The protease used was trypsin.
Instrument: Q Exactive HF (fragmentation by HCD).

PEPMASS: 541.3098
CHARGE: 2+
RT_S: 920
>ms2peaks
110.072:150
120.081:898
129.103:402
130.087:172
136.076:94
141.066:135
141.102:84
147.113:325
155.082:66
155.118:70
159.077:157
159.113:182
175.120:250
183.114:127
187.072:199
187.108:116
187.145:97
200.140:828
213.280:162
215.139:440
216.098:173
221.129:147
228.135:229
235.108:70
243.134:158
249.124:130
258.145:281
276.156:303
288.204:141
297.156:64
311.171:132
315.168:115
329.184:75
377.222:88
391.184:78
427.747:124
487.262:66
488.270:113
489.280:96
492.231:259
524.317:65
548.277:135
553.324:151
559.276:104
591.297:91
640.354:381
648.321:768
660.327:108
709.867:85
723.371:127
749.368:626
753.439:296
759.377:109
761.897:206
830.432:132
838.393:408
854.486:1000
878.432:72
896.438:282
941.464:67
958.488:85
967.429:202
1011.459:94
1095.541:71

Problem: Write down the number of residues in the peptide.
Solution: 9 residues.

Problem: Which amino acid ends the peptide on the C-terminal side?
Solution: Residue: arginine (R).

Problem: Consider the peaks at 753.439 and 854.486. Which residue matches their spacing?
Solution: For a gap of 101.047, the match is threonine (T), with residue mass 101.048.

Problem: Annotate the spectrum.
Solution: imm. H 110.07; y1 175.12; a2 200.14; b2 228.14; y2 288.20; b3-H2O 311.17; b3 329.18; y6++ 377.22; y7++ 427.75; y4 553.32; y5 640.35; y6 753.44; y7 854.49

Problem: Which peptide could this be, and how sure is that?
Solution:
#1 NITLSHQLR, confident

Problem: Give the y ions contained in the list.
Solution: y1, y2, y4, y5, y6 and y7.

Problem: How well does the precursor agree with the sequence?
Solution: By calculation the m/z is 541.3093, which means an error of +1.0 ppm.